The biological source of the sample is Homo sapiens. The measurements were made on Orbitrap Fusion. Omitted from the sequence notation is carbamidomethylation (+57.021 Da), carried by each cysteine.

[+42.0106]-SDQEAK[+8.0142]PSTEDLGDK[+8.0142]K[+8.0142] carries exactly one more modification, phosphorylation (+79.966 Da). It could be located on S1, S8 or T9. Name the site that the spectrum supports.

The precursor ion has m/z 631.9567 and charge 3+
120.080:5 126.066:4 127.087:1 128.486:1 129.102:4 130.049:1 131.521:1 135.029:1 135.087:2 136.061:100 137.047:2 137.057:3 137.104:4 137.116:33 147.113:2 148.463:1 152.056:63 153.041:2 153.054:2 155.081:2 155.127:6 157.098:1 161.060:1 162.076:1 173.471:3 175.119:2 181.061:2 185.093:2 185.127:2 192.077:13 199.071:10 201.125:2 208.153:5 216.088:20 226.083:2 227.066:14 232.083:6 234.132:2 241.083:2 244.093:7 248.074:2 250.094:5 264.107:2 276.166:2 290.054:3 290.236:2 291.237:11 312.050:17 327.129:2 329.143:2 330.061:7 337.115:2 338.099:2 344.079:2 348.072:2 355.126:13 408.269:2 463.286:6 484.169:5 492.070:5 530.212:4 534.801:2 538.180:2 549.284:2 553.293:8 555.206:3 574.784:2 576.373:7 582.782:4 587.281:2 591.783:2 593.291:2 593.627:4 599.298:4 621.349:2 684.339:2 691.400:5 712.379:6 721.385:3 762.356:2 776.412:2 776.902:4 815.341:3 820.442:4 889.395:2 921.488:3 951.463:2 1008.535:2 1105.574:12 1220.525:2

The assignment to S1 agrees with y10 2+ at 553.293, y13 2+ at 721.385 and y10 at 1105.574, while the assignment to S8 does not. Putting the modification on S1 matches y10 2+ at 553.293, y8 at 921.488 and y10 at 1105.574; putting it on T9 does not. So it is S1: [+42.0106]-S[+79.9663]DQEAK[+8.0142]PSTEDLGDK[+8.0142]K[+8.0142].

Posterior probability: 99%
Identified fragments: y1-H2O = 137.116, y1 = 155.127, b2-H3PO4 = 227.066, y2 = 291.237, internal-QEA = 329.143, b3-H3PO4 = 355.126, y4 = 463.286, b4-H3PO4 = 484.169, internal-PSTED = 530.212, y10 2+ = 553.293, b5-H3PO4 = 555.206, y5 = 576.373, parent-H3PO4 3+ = 599.298, y11 2+ = 621.349, y6 = 691.400, y13-H2O 2+ = 712.379, y13 2+ = 721.385, y14-H2O 2+ = 776.412, y14-NH3 2+ = 776.902, y7 = 820.442, y8 = 921.488, y9 = 1008.535, y10 = 1105.574, b11-H3PO4 = 1220.525